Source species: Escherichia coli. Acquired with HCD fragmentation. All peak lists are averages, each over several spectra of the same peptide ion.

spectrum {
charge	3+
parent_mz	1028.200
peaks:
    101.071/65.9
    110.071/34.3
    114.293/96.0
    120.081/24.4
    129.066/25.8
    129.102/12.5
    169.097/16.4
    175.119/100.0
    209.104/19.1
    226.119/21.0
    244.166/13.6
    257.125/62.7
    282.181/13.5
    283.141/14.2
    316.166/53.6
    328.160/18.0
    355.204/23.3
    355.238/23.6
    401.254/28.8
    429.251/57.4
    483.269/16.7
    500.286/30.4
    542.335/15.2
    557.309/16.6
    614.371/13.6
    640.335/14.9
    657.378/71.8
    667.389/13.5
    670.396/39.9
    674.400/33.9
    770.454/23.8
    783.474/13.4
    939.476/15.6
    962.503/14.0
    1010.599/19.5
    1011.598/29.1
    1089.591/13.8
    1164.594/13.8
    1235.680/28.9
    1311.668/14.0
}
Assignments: 101.071 = a2; 110.071 = imm(H); 129.066 = b2; 129.102 = y1-H2O; 257.125 = b3; 328.160 = b4; 355.204 = y3; 483.269 = y4; 640.335 = int. PQTIEA; 667.389 = y6; 1235.680 = y11
ID: GAQATDIVVLVVAADDGVMPQTIEAIQHAK with a sodium ion in place of a proton (+21.982 Da); the site is not settled
Conf.: 90%
Protein match: Translation initiation factor IF-2 (infB, P0A705); Protein positions: 458-487; Taxon: Escherichia coli